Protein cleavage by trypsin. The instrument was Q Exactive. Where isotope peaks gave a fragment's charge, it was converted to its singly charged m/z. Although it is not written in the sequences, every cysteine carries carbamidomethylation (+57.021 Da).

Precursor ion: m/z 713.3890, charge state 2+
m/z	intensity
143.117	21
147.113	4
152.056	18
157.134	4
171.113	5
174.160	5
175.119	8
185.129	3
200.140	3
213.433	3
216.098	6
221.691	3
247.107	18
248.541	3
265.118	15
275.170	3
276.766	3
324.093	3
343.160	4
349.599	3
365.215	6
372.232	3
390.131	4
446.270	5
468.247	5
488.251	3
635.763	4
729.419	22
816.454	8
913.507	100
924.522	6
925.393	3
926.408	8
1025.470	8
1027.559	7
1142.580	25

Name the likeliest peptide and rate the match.
GIIDNPSPSVASLR 99%

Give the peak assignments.
y9 = 913.51 | y11 = 1142.58 | y7 = 729.42 | a2 = 143.12 | y1 = 175.12 | y8 = 816.45 | y10 = 1027.56 | y7++ = 365.22 | y4 = 446.27 | b2 = 171.11 | PSPSV internal = 468.25 | IDN internal = 343.16

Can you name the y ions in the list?
y1, y4, y7, y8, y9, y10 and y11.

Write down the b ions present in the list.
b2.